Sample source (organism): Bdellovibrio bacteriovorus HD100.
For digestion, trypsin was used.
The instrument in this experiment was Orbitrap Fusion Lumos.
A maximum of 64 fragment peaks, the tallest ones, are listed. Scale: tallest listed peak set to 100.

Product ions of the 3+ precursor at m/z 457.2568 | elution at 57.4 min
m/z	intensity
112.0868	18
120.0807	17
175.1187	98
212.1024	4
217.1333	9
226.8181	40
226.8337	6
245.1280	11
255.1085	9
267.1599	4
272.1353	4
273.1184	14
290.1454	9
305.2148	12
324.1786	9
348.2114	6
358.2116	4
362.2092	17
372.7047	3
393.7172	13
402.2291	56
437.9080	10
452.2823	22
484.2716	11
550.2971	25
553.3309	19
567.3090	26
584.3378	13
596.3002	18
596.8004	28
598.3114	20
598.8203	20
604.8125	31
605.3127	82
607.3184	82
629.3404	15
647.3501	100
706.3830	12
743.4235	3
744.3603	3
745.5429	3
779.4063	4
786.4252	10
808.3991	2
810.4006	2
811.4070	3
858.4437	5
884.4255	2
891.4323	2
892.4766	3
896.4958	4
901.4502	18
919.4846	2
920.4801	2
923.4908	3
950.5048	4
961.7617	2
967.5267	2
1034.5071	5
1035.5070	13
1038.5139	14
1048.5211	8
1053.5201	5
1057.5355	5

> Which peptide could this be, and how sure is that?
* [TMTpro]-FDRPFIDR	firm

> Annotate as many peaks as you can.
112.09 [Imm-R-17] | 120.08 [Imm-F] | 175.12 [y1] | 217.13 [PF-28 internal] | 245.13 [PF internal] | 272.14 [y2-18] | 273.12 [y2-17] | 290.15 [y2] | 305.21 [tag ion] | 324.18 [y5(2+)] | 358.21 [PFI internal] | 362.21 [b3(2+)] | 393.72 [y6-17(2+)] | 402.23 [y6(2+)] | 452.28 [b1] | 484.27 [b5(2+)] | 550.30 [y4] | 567.31 [b2] | 629.34 [y5-18] | 647.35 [y5] | 706.38 [b3-17] | 786.43 [y6-17] | 901.45 [y7-17] | 950.50 [b5-17] | 967.53 [b5]

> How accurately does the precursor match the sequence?
The deviation from the calculated m/z of 457.2564 is +0.8 ppm.

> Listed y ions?
y1, y2, y4, y5 and y6.